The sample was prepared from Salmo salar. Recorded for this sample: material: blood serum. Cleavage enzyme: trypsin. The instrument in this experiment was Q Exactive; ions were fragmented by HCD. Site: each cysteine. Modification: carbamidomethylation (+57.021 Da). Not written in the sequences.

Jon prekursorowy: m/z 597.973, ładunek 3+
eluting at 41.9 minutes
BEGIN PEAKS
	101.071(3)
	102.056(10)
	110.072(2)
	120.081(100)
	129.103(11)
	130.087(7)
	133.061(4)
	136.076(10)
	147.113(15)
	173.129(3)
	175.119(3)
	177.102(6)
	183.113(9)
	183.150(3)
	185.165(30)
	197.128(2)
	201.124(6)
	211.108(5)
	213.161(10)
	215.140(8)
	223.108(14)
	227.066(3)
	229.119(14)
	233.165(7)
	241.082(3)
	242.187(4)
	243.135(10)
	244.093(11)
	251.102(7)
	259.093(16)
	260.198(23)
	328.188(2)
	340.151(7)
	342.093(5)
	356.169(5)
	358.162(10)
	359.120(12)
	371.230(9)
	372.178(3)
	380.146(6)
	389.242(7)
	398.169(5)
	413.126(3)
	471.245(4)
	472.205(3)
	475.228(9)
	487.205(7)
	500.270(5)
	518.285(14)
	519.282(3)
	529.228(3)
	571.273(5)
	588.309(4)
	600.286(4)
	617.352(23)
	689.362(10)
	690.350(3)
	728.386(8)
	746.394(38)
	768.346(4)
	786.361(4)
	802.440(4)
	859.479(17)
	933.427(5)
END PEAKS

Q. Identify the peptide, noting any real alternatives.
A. VIDQDASGFIEVEELK
Assignment confidence: 99%
Alternatives: nothing close

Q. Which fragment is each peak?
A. y1 = 147.113, y2 = 260.198, y3 = 389.242, y4 = 518.285, y5 = 617.352, y6 = 746.394, y7 = 859.479, b2 = 213.161, b3 = 328.188, b5 = 571.273, b8 = 786.361, b9 = 933.427, y1-H2O = 129.103, y1-NH3 = 130.087, y2-H2O = 242.187, y3-H2O = 371.230, y4-H2O = 500.270, y6-H2O = 728.386, b8-H2O = 768.346, a2 = 185.165, internal-ID-CO = 201.124, internal-IE-CO = 215.140, internal-ID = 229.119, internal-EE-H2O = 241.082, internal-IE = 243.135, internal-DQ = 244.093, internal-EE = 259.093, internal-EVE-H2O = 340.151, internal-EVE = 358.162, internal-DQD = 359.120, internal-EEL = 372.178, internal-IEVE = 471.245, internal-IDQD = 472.205, internal-EVEE = 487.205, imm. Q = 101.071, imm. E = 102.056, imm. F = 120.081

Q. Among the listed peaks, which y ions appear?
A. y1, y2, y3, y4, y5, y6 and y7.

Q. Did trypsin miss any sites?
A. No site was missed.

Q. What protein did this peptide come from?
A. Parvalbumin beta 1 (Q91482), residues 50 to 65; the same sequence is also encoded elsewhere (other genes: 5).